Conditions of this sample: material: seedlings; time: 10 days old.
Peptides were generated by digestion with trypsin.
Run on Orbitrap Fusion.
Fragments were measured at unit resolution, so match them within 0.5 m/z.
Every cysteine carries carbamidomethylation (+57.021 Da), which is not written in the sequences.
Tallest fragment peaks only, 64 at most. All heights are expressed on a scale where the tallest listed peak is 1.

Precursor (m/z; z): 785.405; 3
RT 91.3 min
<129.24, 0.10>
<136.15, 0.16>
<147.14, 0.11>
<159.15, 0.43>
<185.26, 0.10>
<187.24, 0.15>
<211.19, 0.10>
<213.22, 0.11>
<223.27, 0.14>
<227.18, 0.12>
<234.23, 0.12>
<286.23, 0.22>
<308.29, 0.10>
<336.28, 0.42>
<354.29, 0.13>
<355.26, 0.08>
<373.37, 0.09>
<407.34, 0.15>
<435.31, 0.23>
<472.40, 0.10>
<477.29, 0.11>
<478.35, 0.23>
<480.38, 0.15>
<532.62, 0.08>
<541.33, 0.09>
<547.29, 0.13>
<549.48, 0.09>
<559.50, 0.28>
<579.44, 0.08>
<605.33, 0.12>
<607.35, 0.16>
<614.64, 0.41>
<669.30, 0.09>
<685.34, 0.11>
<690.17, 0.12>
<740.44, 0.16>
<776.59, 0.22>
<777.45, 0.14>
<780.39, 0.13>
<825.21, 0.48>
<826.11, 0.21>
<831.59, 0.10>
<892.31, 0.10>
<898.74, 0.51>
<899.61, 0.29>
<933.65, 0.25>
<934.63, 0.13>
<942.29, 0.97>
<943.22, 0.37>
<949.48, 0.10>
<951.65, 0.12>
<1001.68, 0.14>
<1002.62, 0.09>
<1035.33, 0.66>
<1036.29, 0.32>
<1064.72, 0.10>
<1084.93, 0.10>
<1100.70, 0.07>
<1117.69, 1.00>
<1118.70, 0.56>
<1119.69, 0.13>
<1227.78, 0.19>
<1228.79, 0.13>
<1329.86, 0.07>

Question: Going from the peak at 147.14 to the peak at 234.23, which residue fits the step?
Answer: Difference 87.09, in line with serine (S) (residue mass 87.03).

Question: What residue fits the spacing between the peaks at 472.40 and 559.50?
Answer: Spacing 87.10 -> serine (S), residue mass 87.03.

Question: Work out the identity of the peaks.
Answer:
- 129.24: y1-H2O
- 147.14: y1
- 159.15: immonium W
- 187.24: b2
- 234.23: y2
- 286.23: b3
- 472.40: b4
- 478.35: y4
- 541.33: b5-H2O
- 549.48: y5
- 559.50: b5
- 825.21: y16++
- 898.74: y17++
- 942.29: y18++
- 951.65: y9
- 1035.33: y19++
- 1064.72: y10
- 1084.93: y20++

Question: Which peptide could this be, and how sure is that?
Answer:
1) ADVWSFGITALELAHGHAPFSK [0.99]

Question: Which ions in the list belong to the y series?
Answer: y1, y2, y4, y5, y9, y10, y16, y17, y18, y19 and y20.

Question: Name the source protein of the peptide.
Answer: Protein kinase domain-containing protein (At5g14720, A0A384KAM9), residues 199 to 220 (shared; other genes: 2).